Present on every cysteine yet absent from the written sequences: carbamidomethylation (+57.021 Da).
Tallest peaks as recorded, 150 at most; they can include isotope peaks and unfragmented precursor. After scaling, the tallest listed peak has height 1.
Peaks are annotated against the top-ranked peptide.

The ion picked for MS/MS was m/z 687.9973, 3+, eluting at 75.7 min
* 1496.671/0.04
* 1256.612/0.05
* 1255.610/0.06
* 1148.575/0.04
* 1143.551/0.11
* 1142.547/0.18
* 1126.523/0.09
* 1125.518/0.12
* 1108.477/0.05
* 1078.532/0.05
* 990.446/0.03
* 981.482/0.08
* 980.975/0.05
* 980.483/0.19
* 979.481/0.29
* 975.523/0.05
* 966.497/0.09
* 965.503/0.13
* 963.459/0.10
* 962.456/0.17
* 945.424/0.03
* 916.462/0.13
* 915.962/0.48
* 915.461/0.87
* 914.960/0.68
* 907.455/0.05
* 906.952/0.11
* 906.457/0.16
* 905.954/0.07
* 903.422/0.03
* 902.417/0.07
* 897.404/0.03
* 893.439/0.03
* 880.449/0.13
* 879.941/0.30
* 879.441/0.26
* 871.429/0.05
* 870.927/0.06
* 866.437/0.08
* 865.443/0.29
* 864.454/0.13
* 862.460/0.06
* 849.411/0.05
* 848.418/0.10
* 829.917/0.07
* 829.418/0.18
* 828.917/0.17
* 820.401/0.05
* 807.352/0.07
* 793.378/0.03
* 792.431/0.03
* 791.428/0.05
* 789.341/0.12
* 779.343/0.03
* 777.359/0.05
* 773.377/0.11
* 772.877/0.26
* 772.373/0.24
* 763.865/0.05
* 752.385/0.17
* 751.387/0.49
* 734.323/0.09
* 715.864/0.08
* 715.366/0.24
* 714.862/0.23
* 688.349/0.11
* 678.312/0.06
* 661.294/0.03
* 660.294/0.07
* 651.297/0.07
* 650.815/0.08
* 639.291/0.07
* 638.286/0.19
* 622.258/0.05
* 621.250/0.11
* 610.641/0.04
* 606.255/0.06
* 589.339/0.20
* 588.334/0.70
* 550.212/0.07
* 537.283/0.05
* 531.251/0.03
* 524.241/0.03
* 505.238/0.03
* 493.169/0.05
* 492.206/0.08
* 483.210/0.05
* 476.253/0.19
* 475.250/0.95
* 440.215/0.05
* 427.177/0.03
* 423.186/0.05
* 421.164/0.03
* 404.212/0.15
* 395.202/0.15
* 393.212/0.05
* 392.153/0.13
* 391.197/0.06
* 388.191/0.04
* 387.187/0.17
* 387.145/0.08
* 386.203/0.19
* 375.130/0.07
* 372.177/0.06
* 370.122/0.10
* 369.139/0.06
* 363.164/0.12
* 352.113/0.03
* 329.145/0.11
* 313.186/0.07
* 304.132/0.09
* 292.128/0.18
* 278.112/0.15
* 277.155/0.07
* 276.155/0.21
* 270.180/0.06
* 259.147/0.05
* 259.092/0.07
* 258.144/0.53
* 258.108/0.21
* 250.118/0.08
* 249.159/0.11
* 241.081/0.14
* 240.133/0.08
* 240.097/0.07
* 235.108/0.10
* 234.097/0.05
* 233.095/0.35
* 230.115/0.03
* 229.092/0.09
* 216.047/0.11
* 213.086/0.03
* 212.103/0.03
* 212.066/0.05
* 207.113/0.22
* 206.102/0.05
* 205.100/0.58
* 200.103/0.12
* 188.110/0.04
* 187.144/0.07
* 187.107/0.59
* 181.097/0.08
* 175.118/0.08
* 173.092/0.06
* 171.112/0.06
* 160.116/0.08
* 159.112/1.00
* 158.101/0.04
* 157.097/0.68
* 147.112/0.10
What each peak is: 147.112 y1, 159.112 a2, 160.116 a2 isotope, 171.112 int. VA, 187.107 b2, 188.110 b2 isotope, 200.103 int. AQ, 207.113 int. AY-CO, 229.092 int. NN, 230.115 int. QE-CO, 235.108 int. AY, 240.097 int. QE-H2O, 240.133 b3-H2O, 241.081 int. EE-H2O, 249.159 int. LY-CO, 250.118 int. YN-CO, 258.108 int. QE, 258.144 b3, 259.092 int. EE, 259.147 b3 isotope, 276.155 y2, 277.155 int. LY, 278.112 int. YN, 292.128 int. YQ, 313.186 int. IAQ, 329.145 int. AQE, 363.164 int. AYQ, 372.177 int. EEL, 386.203 y3-H2O, 387.187 y3-NH3, 388.191 y3-NH3 isotope, 391.197 int. LYN, 392.153 int. YNN, 404.212 y3, 475.250 y4, 476.253 y4 isotope, 492.206 int. AYQE, 505.238 int. LYNN, 531.251 b5-H2O, 550.212 int. YQEE, 588.334 y5, 589.339 y5 isotope, 660.294 b6-H2O, 661.294 b6-H2O isotope, 678.312 b6, 789.341 b7-H2O, 807.352 b7, 848.418 y7-NH3, 865.443 y7, 902.417 b8-H2O, 903.422 b8-H2O isotope, 962.456 y8-NH3, 963.459 y8-NH3 isotope, 979.481 y8, 980.483 y8 isotope, 981.482 y8 2nd isotope, 1125.518 y9-NH3, 1126.523 y9-NH3 isotope, 1142.547 y9, 1143.551 y9 isotope, 1496.671 y12-NH3
Best match: SVAYQEELYNNYIAQEK
Assignment confidence: 0.99
Modifications: none; Molecular formula: C92H136N22O32; Precursor mass error: +0.5 ppm; Share of listed intensity explained: 48%; Bonds covered: 12 of 16; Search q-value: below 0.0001; Observed mass: 2060.970 Da

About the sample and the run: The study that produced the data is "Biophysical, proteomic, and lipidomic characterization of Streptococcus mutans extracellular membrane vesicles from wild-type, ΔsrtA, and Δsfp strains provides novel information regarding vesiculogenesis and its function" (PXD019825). Taxonomy: Streptococcus mutans serotype C. Sample conditions: material: cytoplasmic membrane; medium: Terleckyj defined medium; genotype: srtA deletion. The peptides result from digestion with trypsin. Recorded on Q Exactive HF.